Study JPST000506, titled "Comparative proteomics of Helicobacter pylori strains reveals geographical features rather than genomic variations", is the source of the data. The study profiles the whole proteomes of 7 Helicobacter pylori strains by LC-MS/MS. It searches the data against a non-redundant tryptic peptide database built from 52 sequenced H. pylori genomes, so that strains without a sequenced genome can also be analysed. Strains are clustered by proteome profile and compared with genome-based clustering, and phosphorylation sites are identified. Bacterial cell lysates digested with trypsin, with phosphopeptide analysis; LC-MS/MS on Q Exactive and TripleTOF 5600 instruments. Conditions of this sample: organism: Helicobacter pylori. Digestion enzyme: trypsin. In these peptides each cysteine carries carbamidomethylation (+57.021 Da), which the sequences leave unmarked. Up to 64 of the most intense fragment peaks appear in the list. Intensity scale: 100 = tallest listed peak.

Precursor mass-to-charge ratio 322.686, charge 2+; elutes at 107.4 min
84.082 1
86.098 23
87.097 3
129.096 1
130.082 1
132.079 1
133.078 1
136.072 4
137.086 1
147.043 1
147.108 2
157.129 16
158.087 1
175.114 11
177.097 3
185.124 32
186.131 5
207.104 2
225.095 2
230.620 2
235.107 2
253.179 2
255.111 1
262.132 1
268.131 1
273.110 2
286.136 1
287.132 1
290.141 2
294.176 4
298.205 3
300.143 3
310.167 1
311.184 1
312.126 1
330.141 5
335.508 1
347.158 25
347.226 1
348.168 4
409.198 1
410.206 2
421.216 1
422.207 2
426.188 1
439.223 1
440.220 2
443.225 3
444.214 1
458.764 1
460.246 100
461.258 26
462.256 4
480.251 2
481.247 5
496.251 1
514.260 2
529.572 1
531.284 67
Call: LALGVGD
Reliability: 0.70
Observed mass: 643.357 Da
Identified fragments: y5 at 460.25 | y6 at 531.28 | b2 at 185.12 | y5 M+1 at 461.26 | y4 at 347.16 | imm(L/I) at 86.10 | a2 at 157.13 | y5 M+2 at 462.26 | b3 at 298.21 | y3 at 290.14